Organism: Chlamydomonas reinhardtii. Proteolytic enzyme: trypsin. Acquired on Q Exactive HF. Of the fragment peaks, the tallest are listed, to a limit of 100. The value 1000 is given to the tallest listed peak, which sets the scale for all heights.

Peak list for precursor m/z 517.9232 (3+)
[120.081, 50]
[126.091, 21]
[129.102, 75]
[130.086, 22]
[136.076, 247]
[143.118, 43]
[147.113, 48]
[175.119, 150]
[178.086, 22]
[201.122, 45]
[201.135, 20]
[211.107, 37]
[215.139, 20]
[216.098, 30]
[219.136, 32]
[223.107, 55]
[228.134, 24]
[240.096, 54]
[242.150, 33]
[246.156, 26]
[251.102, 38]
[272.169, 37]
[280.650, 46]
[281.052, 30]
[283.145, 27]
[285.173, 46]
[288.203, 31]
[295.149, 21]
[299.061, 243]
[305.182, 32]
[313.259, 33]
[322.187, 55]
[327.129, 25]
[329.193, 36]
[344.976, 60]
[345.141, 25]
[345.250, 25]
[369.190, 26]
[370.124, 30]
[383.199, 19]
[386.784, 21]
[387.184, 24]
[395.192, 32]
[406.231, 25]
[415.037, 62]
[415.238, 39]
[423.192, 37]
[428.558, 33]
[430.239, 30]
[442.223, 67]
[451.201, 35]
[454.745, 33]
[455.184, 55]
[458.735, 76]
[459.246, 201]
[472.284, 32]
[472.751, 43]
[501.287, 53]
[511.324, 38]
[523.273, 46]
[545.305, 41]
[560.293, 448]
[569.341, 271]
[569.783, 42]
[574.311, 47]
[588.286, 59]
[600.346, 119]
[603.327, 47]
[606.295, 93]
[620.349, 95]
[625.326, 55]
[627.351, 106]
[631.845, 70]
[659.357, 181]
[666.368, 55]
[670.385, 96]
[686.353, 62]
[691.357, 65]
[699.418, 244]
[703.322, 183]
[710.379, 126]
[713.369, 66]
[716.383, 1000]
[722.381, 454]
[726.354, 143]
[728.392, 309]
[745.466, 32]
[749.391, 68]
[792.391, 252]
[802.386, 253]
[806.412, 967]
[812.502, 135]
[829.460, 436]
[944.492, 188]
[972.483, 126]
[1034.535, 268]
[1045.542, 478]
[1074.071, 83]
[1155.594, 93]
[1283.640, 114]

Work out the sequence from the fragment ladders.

The precursor's neutral mass is 1550.748 Da, given m/z 517.9232 and charge 3+.

y series, C-terminal end first, starting from the mass of water plus a proton (19.018):
y1 175.119: +156.101 = R
y2 322.187: +147.068 = F
y3 459.246: +137.059 = H
y4 560.293: +101.047 = T
y5 659.357: +99.064 = V
y6 716.383: +57.026 = G
y7 829.460: +113.077 = L/I
y8 944.492: +115.032 = D
y9 1045.542: +101.050 = T
Interval from the last y ion to the full peptide (MH+): 506.21 = an unread stretch

From these steps alone: <gap 506.21>TDLGVTHFR. L is written for L/I.

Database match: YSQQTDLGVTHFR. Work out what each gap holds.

506.21 Da is YSQQ, whose residues add up to 506.213.
Peptide mass: 1550.748 Da (calculated).

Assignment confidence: 99%
Annotated peaks: 120.081 (Imm-F); 136.076 (Imm-Y); 175.119 (y1); 223.107 (a2); 251.102 (b2); 280.650 (y4^2+); 322.187 (y2); 327.129 (int. QTD-H2O); 345.141 (int. QTD); 387.184 (int. TDLG); 406.231 (y7-H2O^2+); 415.238 (y7^2+); 442.223 (y3-NH3); 459.246 (y3); 472.751 (y8^2+); 523.273 (y9^2+); 560.293 (y4); 659.357 (y5); 716.383 (y6); 829.460 (y7); 944.492 (y8); 1045.542 (y9); 1155.594 (y10-H2O); 1283.640 (y11-H2O)